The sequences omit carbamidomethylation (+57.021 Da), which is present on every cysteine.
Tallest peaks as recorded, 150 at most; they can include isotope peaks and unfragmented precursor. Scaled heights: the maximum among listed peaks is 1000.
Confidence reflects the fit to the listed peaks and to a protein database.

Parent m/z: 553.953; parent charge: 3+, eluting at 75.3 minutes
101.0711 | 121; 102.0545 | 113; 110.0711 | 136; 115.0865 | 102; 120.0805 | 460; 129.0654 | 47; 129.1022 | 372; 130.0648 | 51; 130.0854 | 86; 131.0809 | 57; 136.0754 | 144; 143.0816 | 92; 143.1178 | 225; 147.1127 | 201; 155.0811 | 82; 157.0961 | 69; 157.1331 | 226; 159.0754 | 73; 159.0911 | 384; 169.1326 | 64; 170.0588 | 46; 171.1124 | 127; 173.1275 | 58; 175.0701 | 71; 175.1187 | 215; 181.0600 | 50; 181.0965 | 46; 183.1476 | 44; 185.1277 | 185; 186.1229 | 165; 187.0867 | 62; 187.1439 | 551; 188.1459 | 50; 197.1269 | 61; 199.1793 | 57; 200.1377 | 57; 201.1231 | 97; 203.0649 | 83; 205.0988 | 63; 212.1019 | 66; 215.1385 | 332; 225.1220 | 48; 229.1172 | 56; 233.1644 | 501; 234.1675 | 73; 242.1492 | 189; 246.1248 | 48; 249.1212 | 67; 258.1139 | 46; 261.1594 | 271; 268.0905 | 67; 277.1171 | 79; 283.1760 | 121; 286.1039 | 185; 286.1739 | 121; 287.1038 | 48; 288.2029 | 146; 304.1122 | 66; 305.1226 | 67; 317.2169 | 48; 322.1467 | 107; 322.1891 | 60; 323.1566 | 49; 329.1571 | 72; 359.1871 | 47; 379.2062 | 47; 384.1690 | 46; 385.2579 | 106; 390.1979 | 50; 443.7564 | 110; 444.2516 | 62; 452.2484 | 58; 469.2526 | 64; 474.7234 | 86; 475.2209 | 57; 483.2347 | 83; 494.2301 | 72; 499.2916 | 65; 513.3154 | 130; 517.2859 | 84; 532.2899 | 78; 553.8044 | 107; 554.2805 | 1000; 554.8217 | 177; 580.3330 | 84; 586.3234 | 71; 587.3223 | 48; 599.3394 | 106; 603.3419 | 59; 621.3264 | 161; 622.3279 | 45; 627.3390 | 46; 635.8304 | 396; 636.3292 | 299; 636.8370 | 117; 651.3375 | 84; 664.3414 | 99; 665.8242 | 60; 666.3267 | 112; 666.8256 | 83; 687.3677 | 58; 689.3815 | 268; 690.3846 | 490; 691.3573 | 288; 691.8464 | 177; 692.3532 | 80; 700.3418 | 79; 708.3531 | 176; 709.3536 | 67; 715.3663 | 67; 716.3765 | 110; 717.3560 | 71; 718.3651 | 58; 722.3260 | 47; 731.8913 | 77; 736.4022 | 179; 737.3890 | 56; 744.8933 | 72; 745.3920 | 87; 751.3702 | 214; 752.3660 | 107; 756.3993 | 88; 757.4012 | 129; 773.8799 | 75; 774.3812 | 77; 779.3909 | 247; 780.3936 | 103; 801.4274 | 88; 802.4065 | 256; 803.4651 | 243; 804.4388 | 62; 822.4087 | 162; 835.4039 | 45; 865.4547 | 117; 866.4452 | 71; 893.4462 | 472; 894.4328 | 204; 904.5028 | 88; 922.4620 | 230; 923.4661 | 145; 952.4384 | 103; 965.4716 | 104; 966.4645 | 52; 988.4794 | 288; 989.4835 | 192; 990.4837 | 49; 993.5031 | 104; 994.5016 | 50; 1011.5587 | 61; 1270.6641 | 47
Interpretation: IFEPGKWSSDQPLR - 0.99
Modified residues: none | Bond coverage: 10 of 13 | Precursor neutral mass: 1658.837 Da | Residues whose order the peaks leave open: P4-K6, S9-D10
Ions assigned: y(1) = 175.12; y(2) = 288.20; y(3) = 385.26; y(4) = 513.32; y(6) = 715.37; y(7) = 802.41; y(8) = 988.48; y(11) = 1270.66; y(11)²⁺ = 635.83; y(12)²⁺ = 700.34; y(13)²⁺ = 773.88; b(2) = 261.16; b(3) = 390.20; y(12)-H2O²⁺ = 691.36; y(12)-NH3²⁺ = 691.85; b(4)-H2O = 469.25; a(2) = 233.16; int PGK = 283.18; immonium Q = 101.07; immonium E = 102.05; immonium F = 120.08; immonium W = 159.09; a(2) 13C = 234.17; y(11)²⁺ 13C = 636.33; y(12)-NH3²⁺ 13C = 692.35; y(13)²⁺ 13C = 774.38; y(8) 13C = 989.48; y(8) 13C2 = 990.48

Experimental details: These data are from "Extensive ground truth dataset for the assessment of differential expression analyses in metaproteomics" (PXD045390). Enzymatic digestion was performed using trypsin. Which instrument and fragmentation? Orbitrap Exploris 480 and HCD.